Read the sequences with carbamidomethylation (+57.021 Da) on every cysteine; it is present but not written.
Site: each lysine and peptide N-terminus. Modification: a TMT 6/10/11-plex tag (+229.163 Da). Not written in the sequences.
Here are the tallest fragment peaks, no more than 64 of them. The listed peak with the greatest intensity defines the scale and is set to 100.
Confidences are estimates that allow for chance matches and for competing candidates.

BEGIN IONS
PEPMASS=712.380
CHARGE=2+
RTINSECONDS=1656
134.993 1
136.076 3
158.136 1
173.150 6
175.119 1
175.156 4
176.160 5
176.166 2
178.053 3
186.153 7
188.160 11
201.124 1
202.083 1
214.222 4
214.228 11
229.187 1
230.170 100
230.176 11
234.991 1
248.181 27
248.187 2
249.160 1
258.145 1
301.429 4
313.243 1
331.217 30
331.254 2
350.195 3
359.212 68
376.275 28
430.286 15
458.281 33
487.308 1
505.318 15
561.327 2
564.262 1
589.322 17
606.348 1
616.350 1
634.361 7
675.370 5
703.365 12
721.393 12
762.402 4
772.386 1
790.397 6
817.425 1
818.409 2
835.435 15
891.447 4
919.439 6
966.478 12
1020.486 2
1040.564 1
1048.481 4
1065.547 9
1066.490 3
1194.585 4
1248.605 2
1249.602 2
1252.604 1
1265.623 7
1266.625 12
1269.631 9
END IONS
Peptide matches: {"EVMNSEEK": "99%"}
Formula: C54[13C]8H104N12[15N]2O21S
Calculated mass: 1422.7430 Da
Explained intensity: 72%
Backbone bonds with an ion: 7 of 7
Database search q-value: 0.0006
Protein: Mitogen-activated protein kinase 10 (Mapk10, Q61831)
Location: 397-404
Taxon: Mus musculus
Observed mass: 1422.745 Da
Order not fixed by the main ion series: none
What each peak is: 202.08 [internal-NS], 230.17 [cleaved tag], 331.22 [a1], 359.21 [b1], 376.28 [y1], 430.29 [a2], 458.28 [b2], 487.31 [y2-18], 505.32 [y2], 561.33 [a3], 589.32 [b3], 616.35 [y3-18], 634.36 [y3], 675.37 [a4], 703.37 [b4], 721.39 [y4], 762.40 [a5], 772.39 [b5-18], 790.40 [b5], 817.43 [y5-18], 818.41 [y5-17], 835.44 [y5], 891.45 [a6], 919.44 [b6], 966.48 [y6], 1020.49 [a7], 1048.48 [b7], 1065.55 [y7]

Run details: The sample under study is from Mus musculus. Experimental condition: run type: fraction series; material: hippocampus; time: 12 months of age; extract: RIPA-insoluble fraction (8 M urea, 2% SDS); tmt mix: wild type and N40K transgenic; fraction: 25. Digestion protease: trypsin. The measurements used Q Exactive HF as the mass spectrometer and HCD for fragmentation.